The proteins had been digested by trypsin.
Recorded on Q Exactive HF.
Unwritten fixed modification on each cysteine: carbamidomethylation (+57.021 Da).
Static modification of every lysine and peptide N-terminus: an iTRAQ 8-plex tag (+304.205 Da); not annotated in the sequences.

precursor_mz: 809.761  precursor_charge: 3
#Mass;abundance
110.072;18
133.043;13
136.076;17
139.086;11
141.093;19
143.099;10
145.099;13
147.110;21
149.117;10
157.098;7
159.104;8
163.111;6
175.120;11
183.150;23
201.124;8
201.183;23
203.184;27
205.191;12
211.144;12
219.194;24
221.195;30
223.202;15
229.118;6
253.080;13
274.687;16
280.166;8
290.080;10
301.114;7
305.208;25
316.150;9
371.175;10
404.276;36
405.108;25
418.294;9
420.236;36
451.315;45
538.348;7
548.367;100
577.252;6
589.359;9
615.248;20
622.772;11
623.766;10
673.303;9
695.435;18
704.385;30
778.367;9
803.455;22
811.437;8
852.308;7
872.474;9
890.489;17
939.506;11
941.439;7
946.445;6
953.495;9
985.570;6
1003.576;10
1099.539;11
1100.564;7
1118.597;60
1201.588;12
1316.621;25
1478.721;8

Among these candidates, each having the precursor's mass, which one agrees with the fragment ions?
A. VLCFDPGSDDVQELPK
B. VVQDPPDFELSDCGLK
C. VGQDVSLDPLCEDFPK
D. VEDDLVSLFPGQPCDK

(C)
How many b and y ions does each candidate match? 5 for A, 2 for B, 13 for C and 2 for D.

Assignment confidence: 99%
Identified fragments: y_1 +K (451.315); y_2 +P (548.367); y_2(2+) (274.687); y_3 +F (695.435); y_5 +ED (939.506); y_6 +C (1099.539); b_1 +V (404.276); b_3 +GQ (589.359); b_4 +D (704.385); b_5 +V (803.455); b_6 +S (890.489); b_7 +L (1003.576); b_8 +D (1118.597); b_6-18 (872.474); b_7-18 (985.570); internal GQD (301.114); internal SLD (316.150); internal PLC (371.175); internal CED (405.108); C(cam) immonium (133.043)